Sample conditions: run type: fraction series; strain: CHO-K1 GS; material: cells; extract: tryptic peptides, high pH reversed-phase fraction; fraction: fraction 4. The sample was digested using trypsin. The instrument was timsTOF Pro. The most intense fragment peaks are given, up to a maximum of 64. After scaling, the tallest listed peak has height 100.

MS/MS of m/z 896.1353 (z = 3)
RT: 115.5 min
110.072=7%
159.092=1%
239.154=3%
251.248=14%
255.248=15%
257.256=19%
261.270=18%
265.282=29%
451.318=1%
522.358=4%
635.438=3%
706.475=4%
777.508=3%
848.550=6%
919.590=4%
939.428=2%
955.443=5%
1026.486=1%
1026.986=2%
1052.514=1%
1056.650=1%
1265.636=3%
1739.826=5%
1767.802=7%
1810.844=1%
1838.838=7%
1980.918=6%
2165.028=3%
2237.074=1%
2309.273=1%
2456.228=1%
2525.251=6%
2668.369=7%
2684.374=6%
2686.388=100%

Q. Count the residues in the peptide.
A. Its length is 19 residues.

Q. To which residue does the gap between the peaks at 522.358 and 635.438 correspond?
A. Measured gap 113.080 versus residue mass 113.084: a match to leucine or isoleucine (L/I).

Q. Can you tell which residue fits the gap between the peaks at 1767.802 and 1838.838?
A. gap=71.036; residue=alanine (A); residue mass=71.037

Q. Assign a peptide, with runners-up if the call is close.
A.
  [+304.2071]-WSSC[+57.0215]NIFSTQDHAAAAIAK[+304.2071]: secure

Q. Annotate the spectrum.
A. 110.072 = immonium H; 159.092 = immonium W; 451.318 = y1; 522.358 = y2; 635.438 = y3; 706.475 = y4; 777.508 = y5; 848.550 = y6; 919.590 = y7; 939.428 = b5; 955.443 = b14(2+); 1026.486 = b16(2+); 1026.986 = b16(2+) 13C; 1052.514 = b6; 1056.650 = y8; 1767.802 = b12; 1810.844 = a13; 1838.838 = b13; 1980.918 = b15; 2165.028 = b17; 2686.388 = precursor

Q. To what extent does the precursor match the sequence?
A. m/z (calc) = 896.1349; error = +0.4 ppm.

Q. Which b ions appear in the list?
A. b5, b6, b12, b13, b14, b15, b16 and b17.